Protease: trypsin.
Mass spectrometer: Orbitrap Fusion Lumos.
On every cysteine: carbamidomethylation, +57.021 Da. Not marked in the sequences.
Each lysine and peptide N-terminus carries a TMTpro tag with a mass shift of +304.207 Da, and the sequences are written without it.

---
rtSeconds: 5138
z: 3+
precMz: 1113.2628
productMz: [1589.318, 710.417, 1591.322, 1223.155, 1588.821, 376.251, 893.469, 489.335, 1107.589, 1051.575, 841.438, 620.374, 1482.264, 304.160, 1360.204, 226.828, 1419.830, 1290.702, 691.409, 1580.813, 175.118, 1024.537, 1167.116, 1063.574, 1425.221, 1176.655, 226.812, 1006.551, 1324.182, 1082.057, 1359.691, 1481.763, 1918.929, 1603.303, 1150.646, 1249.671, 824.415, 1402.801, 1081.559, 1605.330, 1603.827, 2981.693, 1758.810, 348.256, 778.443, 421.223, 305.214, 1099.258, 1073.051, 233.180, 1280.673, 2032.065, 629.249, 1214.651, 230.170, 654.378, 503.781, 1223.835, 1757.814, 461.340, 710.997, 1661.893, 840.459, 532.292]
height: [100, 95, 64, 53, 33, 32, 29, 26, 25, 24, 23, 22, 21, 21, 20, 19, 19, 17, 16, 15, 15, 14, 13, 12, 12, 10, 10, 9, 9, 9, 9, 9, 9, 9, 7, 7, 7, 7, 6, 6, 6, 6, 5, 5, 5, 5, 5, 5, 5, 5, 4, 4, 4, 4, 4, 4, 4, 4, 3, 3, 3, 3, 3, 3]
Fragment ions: 175.12 is y1; 304.16 is y2; 305.21 is whole tag; 348.26 is a1; 376.25 is b1; 421.22 is y7^2+; 461.34 is a2; 489.34 is b2; 620.37 is b3; 691.41 is b4; 710.42 is y12^2+; 778.44 is b5; 824.42 is y7-17; 841.44 is y7; 893.47 is b6; 1006.55 is b7; 1024.54 is y19^2+; 1051.58 is y9; 1063.57 is b8; 1073.05 is y20-17^2+; 1081.56 is y20^2+; 1082.06 is y20^2+ 13C; 1107.59 is parent-17^3+; 1150.65 is y10; 1176.66 is b9; 1214.65 is y23-17^2+; 1223.16 is y23^2+; 1280.67 is y24^2+; 1290.70 is b10; 1324.18 is y25^2+; 1359.69 is y26^2+; 1360.20 is y26^2+ 13C; 1402.80 is y12-17; 1419.83 is y12; 1425.22 is y27^2+; 1481.76 is y28^2+; 1482.26 is y28^2+ 13C; 1588.82 is b13; 1661.89 is y15-17; 1918.93 is b17
Candidate sequences: {"AIMASDLGLNPNSAGSDIRVPLPPLTEER": 0.99}
Elemental formula: C138[13C]7H242N38[15N]2O47S; Theoretical neutral mass: 3336.7672 Da; Explained intensity: 68%; Cleavages seen: 17 of 28; Order not fixed by the main ion series: P11-S13, A14-D17, I18-R19, P21-L22, P23-E27